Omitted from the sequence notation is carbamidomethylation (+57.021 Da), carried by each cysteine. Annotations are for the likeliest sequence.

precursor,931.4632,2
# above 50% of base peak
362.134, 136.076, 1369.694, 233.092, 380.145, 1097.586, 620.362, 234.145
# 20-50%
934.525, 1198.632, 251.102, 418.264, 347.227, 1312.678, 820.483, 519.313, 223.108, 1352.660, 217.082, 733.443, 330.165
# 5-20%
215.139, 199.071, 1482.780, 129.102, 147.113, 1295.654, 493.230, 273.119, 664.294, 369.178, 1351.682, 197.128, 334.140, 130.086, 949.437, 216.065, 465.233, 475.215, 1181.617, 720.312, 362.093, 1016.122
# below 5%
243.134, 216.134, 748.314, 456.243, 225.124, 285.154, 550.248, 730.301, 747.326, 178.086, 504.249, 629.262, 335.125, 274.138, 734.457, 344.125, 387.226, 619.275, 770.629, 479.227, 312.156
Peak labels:
129.102 → y1-H2O
130.086 → y1-NH3
136.076 → imm. Y
147.113 → y1
197.128 → IT-H2O internal
199.071 → SE-H2O internal
215.139 → IT internal
216.134 → y2-H2O
217.082 → SE internal
223.108 → a2
225.124 → EL-H2O internal
233.092 → b2-H2O
234.145 → y2
243.134 → EL internal
251.102 → b2
273.119 → GNT internal
274.138 → TTA internal
285.154 → LGN internal
312.156 → SEL-H2O internal
330.165 → SEL internal
347.227 → y3
362.134 → b3-H2O
380.145 → b3
387.226 → ITTA internal
418.264 → y4
465.233 → a4
475.215 → b4-H2O
493.230 → b4
519.313 → y5
550.248 → b5
620.362 → y6
664.294 → b6
733.443 → y7
734.457 → y7 13C
747.326 → b7-H2O
748.314 → b7-NH3
820.483 → y8
934.525 → y9
1097.586 → y10
1181.617 → y11-NH3
1198.632 → y11
1295.654 → y12-NH3
1312.678 → y12
1351.682 → y13-H2O
1352.660 → y13-NH3
1369.694 → y13
1482.780 → y14
Top candidate: YSELGNTYNSITTALSK (prob. 99%)
Formula: C81H128N20O30; Monoisotopic mass: 1860.9105 Da; Precursor mass error: +0.7 ppm; Matched intensity: 94%; Backbone bonds with an ion: 15 of 16; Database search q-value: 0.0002; Stretches of unproven order: Y1-S2

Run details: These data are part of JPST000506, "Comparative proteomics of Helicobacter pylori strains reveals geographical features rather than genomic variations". Digested with trypsin.